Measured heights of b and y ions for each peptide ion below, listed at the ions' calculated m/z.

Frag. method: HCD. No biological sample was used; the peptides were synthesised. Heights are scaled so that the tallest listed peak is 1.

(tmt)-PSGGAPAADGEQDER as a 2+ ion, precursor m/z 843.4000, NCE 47
(175.12,0.500)[y1] (304.16,1.000)[y2] (327.22,0.010)[b1] (414.26,0.090)[b2] (419.19,0.030)[y3] (471.28,0.090)[b3] (528.30,0.270)[b4] (547.25,0.080)[y4]
(599.34,0.280)[b5] (696.39,0.030)[b6] (733.31,0.360)[y6] (767.42,0.070)[b7] (838.46,0.020)[b8] (848.34,0.010)[y7] (953.49,0.030)[b9] (1010.51,0.010)[b10]
(1087.47,0.030)[y10]

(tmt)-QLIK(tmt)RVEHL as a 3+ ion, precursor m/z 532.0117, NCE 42
(132.10,0.171)[y1] (269.16,1.000)[y2] (358.23,0.854)[b1] (398.20,0.122)[y3] (471.31,1.000)[b2] (549.38,0.122)[b5 2+] (562.36,0.244)[y7 2+] (584.40,0.293)[b3]
(618.90,0.317)[y8 2+] (1123.71,0.122)[y7]

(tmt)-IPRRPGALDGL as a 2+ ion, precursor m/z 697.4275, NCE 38
(132.10,0.020)[y1] (189.12,0.020)[y2] (343.25,0.290)[b1] (453.80,0.020)[b6 2+] (489.31,0.020)[b7 2+] (526.30,0.080)[y10 2+] (545.86,0.060)[b8 2+] (603.37,1.000)[b9 2+]
(631.88,0.070)[b10 2+] (642.35,0.070)[y7] (752.51,0.040)[b4] (798.45,0.030)[y8] (1051.60,0.060)[y10]

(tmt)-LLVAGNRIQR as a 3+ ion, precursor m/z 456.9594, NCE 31
(175.12,0.750)[y1] (343.25,0.250)[b1] (416.26,0.250)[y3] (456.34,1.000)[b2] (477.31,0.500)[b7 2+] (513.81,0.500)[y9 2+] (555.41,1.000)[b3] (597.88,1.000)[b9 2+]

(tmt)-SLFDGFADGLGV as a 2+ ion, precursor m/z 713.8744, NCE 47
(118.09,0.080)[y1] (175.11,0.110)[y2] (317.20,0.450)[b1] (430.29,0.500)[b2] (577.35,0.260)[b3] (692.38,0.660)[b4] (749.40,1.000)[b5] (896.47,0.140)[b6]
(967.51,0.030)[b7] (1082.54,0.070)[b8] (1139.56,0.030)[b9]

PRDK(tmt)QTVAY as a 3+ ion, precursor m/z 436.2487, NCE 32
(182.08,0.580)[y1] (185.10,0.010)[b3 2+] (253.12,0.200)[y2] (254.16,0.030)[b2] (363.73,0.080)[b4 2+] (369.19,0.040)[b3] (427.76,0.300)[b5 2+] (469.78,0.260)[y6 2+]
(478.28,1.000)[b6 2+] (527.81,0.790)[b7 2+] (563.33,0.510)[b8 2+] (605.34,0.010)[y8 2+] (955.55,0.030)[b6] (1054.62,0.010)[b7]

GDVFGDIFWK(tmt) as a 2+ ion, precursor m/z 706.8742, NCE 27
(272.12,0.230)[b3] (376.28,0.480)[y1] (419.19,0.110)[b4] (476.21,0.030)[b5] (562.36,0.690)[y2] (571.32,0.050)[y7 2+] (591.24,0.140)[b6] (704.33,0.180)[b7]
(709.42,1.000)[y3] (822.51,0.200)[y4] (851.39,0.050)[b8] (937.53,0.100)[y5] (994.56,0.310)[y6] (1141.62,0.050)[y7]

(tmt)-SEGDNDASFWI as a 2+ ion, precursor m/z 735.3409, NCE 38
(132.10,0.010)[y1] (317.20,0.140)[b1] (318.18,0.300)[y2] (446.24,0.270)[b2] (503.27,0.110)[b3] (618.29,0.520)[b4] (732.34,0.220)[b5] (847.36,1.000)[b6]
(918.40,0.430)[b7] (1005.43,0.760)[b8] (1152.50,0.260)[b9] (1153.48,0.100)[y10]

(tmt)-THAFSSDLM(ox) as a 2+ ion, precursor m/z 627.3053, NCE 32
(166.05,0.690)[y1] (279.14,0.220)[y2] (331.22,0.050)[b1] (343.69,0.120)[b4 2+] (387.21,0.090)[b5 2+] (430.73,0.040)[b6 2+] (468.28,0.250)[b2] (488.24,1.000)[b7 2+]
(539.31,0.400)[b3] (544.78,0.050)[b8 2+] (686.38,0.220)[b4] (773.41,0.130)[b5] (860.45,0.050)[b6] (975.47,0.770)[b7] (1088.56,0.130)[b8]

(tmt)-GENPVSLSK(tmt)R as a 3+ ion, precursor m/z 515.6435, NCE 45
(175.12,0.650)[y1] (287.19,0.080)[b1] (366.75,0.020)[y4 2+] (410.27,0.020)[y5 2+] (416.23,0.270)[b2] (508.33,0.080)[y7 2+] (530.28,1.000)[b3] (565.35,0.050)[y8 2+]
(619.41,0.030)[y3] (627.33,0.070)[b4] (726.40,0.070)[b5] (732.49,0.030)[y4] (813.43,0.060)[b6] (819.52,0.130)[y5] (918.59,0.030)[y6] (926.51,0.020)[b7]
(1013.55,0.020)[b8] (1015.65,0.070)[y7]

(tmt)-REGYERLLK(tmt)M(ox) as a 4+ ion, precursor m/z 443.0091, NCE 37
(166.05,0.467)[y1] (193.64,0.500)[b1 2+] (258.16,0.333)[b2 2+] (286.67,0.167)[b3 2+] (340.85,0.933)[b6 3+] (368.20,0.367)[b4 2+] (378.55,0.133)[b7 3+] (432.72,1.000)[b5 2+]
(453.29,0.100)[y5 2+] (510.77,0.100)[b6 2+] (515.31,0.133)[b2] (517.82,0.333)[y6 2+] (523.31,0.500)[y2] (535.33,0.267)[b9 3+] (599.35,0.100)[y7 2+] (623.86,0.233)[b8 2+]
(627.86,0.100)[y8 2+] (636.40,0.067)[y3] (864.44,0.033)[b5]

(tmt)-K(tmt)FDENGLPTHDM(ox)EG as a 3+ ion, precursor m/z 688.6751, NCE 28
(294.22,0.030)[b1 2+] (352.12,0.140)[y3] (367.75,0.020)[b2 2+] (425.27,0.440)[b3 2+] (467.14,0.090)[y4] (489.79,0.090)[b4 2+] (546.81,0.080)[b5 2+] (575.32,0.240)[b6 2+]
(604.20,0.150)[y5] (631.86,1.000)[b7 2+] (680.39,0.060)[b8 2+] (705.25,0.020)[y6] (730.91,0.330)[b9 2+] (739.30,0.020)[y13 2+] (799.44,0.100)[b10 2+] (802.30,0.170)[y7]
(849.52,0.010)[b3] (856.95,0.120)[b11 2+] (1215.49,0.020)[y11] (1262.71,0.030)[b7]